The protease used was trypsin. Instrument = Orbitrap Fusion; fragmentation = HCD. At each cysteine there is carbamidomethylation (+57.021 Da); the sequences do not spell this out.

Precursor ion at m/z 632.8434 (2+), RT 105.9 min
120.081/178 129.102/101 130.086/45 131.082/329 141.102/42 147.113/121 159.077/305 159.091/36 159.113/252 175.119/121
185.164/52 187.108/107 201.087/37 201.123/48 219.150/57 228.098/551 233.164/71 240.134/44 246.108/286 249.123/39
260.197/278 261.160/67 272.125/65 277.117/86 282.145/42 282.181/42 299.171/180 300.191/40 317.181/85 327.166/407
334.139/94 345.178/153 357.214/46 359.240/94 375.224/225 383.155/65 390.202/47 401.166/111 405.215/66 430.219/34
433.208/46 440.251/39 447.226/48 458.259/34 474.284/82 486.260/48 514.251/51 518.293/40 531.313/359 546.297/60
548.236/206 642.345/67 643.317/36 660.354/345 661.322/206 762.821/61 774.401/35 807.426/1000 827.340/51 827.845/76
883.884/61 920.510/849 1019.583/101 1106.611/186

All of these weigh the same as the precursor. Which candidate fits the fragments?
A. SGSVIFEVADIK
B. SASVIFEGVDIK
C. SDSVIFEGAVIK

Best fit: B
Count of matched b and y ions: 3 for A, 13 for B and 2 for C.

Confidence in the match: 99%
What each peak is:
  807.426 y7
  920.510 y8
  228.098 b3-H2O
  327.166 b4-H2O
  531.313 y5
  660.354 y6
  131.082 a2
  159.077 b2
  246.108 b3
  260.197 y2
  159.113 internal SV-CO
  375.224 y3
  1106.611 y10
  120.081 immonium F
  345.178 b4
  147.113 y1
  401.166 internal EGVD
  187.108 internal SV
  1019.583 y9
  129.102 y1-H2O
  334.139 internal FEG
  277.117 internal FE
  317.181 a4
  233.164 internal IF-CO
  261.160 internal IF
  642.345 y6-H2O
  272.125 internal GVD
  447.226 internal IFEG
  390.202 internal IFE
  357.214 y3-H2O
  433.208 internal FEGV
  130.086 y1-NH3
  282.181 internal SVI-H2O
  300.191 internal SVI
  249.123 internal FE-CO
  440.251 b5-H2O
  458.259 b5